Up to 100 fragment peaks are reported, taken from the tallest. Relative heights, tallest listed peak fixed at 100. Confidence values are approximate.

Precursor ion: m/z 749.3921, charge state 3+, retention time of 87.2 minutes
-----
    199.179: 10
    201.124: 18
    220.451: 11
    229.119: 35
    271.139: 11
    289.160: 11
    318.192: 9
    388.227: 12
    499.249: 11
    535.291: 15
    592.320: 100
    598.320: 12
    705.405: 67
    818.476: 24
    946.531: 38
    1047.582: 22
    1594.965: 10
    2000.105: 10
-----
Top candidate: VEVGNVLMDNQTGAILGFVGGR
Match probability: 99%
Runners-up: -
Mods: none
Molecular formula: C97H160N28O31S
Precursor error: +0.9 ppm
Share of listed intensity explained: 88%
Bond coverage: 11 of 21
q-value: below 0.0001
From protein: Penicillin-binding protein 1B (pbp1B, A0A0H2URX1)
Species: Streptococcus pneumoniae
Neutral mass: 2245.154 Da
Stretches of unproven order: V1-E2, V3-N5, L7-Q11, G13-A14, G20-R22
Peak annotations:
201.12 a2
229.12 b2
271.14 int(VGN)
289.16 y3
388.23 y4
499.25 b5
535.29 y5
592.32 y6
598.32 b6
705.41 y7
818.48 y8
946.53 y10
1047.58 y11

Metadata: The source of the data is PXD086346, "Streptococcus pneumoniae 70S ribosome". organism=Streptococcus pneumoniae TIGR4. Sample details: strain: TIGR4; material: purified 70S ribosome; genotype: wild type; extract: in-gel trypsin digest, three gel slices. For digestion, trypsin was used. Source instrument: Q Exactive HF.